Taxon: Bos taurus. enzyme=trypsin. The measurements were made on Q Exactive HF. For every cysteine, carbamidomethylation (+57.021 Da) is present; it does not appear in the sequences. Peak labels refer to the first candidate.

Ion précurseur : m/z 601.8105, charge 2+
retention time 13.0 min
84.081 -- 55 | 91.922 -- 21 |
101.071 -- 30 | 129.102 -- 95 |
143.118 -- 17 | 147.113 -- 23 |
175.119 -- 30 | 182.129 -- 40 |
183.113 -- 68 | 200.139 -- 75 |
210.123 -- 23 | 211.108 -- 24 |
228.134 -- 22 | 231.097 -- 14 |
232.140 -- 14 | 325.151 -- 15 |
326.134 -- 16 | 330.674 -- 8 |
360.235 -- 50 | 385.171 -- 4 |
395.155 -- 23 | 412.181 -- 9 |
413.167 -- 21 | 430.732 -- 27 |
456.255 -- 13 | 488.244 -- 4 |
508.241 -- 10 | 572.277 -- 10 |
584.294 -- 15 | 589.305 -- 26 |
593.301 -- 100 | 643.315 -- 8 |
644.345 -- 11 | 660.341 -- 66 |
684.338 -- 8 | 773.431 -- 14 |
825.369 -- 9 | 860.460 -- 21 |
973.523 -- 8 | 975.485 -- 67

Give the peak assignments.
175.119: y1 | 232.140: y2 | 360.235: y3 | 589.305: y5 | 660.341: y6 | 330.674: y6^2+ | 773.431: y7 | 860.460: y8 | 430.732: y8^2+ | 975.485: y9 | 488.244: y9^2+ | 228.134: b2 | 572.277: y5-NH3 | 643.315: y6-NH3 | 210.123: b2-H2O | 211.108: b2-NH3 | 325.151: b3-H2O | 326.134: b3-NH3 | 412.181: b4-H2O | 413.167: b4-NH3 | 825.369: b8-H2O | 101.071: a1 | 200.139: a2 | 593.301: precursor-NH3^2+ | 84.081: immonium K-NH3

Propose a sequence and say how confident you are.
QVDSLANDKGR
Confidence: high
Also possible: none

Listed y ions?
y1, y2, y3, y5, y6, y7, y8 and y9.

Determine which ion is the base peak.
m/z 593.301 is labelled precursor-NH3^2+, which refers to the whole peptide after loss of ammonia.

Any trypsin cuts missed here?
1, namely after K9.